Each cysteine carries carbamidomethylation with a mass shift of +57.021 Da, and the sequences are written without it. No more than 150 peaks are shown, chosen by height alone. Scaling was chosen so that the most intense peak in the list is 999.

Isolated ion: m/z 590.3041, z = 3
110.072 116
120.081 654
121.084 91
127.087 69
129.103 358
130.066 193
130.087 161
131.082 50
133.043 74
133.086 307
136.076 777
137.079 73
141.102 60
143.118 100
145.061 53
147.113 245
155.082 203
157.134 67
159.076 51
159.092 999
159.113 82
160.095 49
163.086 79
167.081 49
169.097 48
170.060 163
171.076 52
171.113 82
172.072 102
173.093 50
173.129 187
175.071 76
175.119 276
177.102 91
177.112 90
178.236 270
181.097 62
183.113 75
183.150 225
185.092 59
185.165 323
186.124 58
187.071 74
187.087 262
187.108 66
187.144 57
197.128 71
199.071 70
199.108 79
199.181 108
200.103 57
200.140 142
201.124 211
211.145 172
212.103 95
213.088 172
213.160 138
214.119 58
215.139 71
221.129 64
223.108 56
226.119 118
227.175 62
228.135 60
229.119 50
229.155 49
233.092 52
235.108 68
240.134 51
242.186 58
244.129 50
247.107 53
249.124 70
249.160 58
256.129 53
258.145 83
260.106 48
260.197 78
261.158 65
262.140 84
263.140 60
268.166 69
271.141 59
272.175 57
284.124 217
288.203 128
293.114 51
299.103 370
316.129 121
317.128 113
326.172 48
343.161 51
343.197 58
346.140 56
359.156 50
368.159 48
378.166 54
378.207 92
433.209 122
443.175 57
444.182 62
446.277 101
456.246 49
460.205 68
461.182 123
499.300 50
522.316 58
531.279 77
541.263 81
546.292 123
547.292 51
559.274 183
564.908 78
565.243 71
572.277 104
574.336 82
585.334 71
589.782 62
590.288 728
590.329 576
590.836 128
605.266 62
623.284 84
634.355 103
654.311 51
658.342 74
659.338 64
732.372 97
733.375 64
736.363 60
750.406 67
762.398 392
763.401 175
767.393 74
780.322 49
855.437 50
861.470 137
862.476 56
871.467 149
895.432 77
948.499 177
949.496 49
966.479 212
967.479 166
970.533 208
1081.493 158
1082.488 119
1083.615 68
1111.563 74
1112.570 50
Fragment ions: 147.113 y1, 260.197 y2, 446.277 y3, 574.336 y4, 762.398 y6, 861.470 y7, 948.499 y8, 1111.563 y9, 201.124 b2, 460.205 b5, 559.274 b6, 658.342 b7, 129.103 y1-H2O, 130.087 y1-NH3, 242.186 y2-H2O, 183.113 b2-H2O, 541.263 b6-H2O, 173.129 a2, 531.279 a6, 226.119 internal-SGV-H2O, 244.129 internal-SGV, 317.128 internal-GMQ, 343.197 internal-SGVV, 359.156 internal-DSGV, 136.076 immonium Y, 159.092 immonium W, 137.079 immonium Y iso1, 160.095 immonium W iso1, 763.401 y6 iso1, 862.476 y7 iso1, 949.496 y8 iso1, 1112.570 y9 iso1
Top candidate: VTDSGVVYSVGMQWLK (0.99)
Calculated monoisotopic mass: 1767.8866 Da | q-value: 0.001 | Measured neutral mass: 1767.890 Da | Cleavage: one end was not made by the enzyme

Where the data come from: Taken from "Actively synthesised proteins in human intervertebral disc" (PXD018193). The material is from Homo sapiens. Recorded for this sample: material: nucleus pulposus; treatment: ex vivo explant culture with heavy arginine and lysine in hypoxia (1% oxygen); time: 7 days; medium: arginine- and lysine-free alpha-MEM with 10% dialysed FBS, Arg6 and Lys4. The protein sample was treated with trypsin for digestion. Instrument and fragmentation method: Orbitrap Fusion Lumos, HCD.